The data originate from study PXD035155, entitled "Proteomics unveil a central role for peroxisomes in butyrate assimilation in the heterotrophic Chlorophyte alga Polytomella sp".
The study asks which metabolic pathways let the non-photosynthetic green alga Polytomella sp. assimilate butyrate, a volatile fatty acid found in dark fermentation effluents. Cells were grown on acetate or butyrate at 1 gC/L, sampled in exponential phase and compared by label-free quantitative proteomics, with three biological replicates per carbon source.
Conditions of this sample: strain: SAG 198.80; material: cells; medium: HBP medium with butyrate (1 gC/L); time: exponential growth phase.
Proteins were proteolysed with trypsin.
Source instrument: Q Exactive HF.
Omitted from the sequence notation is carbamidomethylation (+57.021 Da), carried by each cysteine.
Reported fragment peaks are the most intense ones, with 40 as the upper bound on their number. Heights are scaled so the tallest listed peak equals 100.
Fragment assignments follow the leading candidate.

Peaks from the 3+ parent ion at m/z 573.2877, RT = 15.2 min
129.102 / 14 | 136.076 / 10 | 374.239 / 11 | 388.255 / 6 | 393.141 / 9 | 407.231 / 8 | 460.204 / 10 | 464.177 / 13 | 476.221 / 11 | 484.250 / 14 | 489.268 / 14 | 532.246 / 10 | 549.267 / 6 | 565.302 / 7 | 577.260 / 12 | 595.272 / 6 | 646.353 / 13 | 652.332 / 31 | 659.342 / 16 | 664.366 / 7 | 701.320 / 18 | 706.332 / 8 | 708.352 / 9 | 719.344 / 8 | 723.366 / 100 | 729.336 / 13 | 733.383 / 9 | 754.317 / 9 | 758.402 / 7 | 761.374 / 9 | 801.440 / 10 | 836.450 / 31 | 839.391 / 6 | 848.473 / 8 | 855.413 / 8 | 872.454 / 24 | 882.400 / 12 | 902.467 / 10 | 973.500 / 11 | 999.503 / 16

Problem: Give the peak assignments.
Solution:
m/z 374.239: y(3) +NIK
m/z 489.268: y(4) +D
m/z 652.332: y(5) +Y
m/z 723.366: y(6) +A
m/z 836.450: y(7) +I
m/z 999.503: y(8) +Y
m/z 476.221: b(4)
m/z 719.344: b(6) +KD
m/z 882.400: b(7) +Y
m/z 129.102: y(1)-H2O
m/z 706.332: y(6)-NH3
m/z 549.267: y(9)-NH3²⁺
m/z 701.320: b(6)-H2O
m/z 393.141: internal YDN
m/z 460.204: internal TDKD
m/z 464.177: internal AYDN
m/z 136.076: immonium Y

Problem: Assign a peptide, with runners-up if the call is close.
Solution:
* KMTDKDYIAYDNIK (0.99)